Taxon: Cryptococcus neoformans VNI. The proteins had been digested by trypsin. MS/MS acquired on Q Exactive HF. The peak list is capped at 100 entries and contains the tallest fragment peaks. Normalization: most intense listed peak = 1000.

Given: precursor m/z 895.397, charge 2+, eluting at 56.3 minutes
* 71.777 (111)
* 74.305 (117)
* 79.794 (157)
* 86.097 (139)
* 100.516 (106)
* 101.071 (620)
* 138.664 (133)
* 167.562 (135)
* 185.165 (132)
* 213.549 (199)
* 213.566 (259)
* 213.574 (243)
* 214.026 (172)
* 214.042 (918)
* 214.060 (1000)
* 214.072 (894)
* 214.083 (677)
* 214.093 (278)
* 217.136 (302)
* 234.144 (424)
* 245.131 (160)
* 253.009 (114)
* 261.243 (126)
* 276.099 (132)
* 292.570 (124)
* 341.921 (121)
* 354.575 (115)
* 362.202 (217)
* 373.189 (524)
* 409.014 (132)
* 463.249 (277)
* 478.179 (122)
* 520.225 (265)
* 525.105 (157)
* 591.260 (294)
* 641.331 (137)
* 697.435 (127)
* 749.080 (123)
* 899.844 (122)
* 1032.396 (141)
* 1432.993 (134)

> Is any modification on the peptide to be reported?
Yes, as follows: oxidation on M4 and carbamidomethylation on C10.

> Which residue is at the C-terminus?
Lysine, written K.

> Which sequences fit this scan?
MLQM[Oxidation]AGIQDC[Carbamidomethyl]YTQSK
Certainty: 99%

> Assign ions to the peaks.
immonium L/I = 86.10 | immonium Q = 101.07 | a2 = 217.14 | y2 = 234.14 | b2 = 245.13 | internal M[Oxidation]AG = 276.10 | y3 = 362.20 | b3 = 373.19 | y4 = 463.25 | b4 = 520.23 | b5 = 591.26

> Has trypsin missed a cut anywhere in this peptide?
No, none.

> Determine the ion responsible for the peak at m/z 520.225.
The ion b4 gives the peak at m/z 520.225; it corresponds to the first 4 residues (MLQM), charge 1+.

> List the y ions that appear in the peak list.
y2, y3 and y4.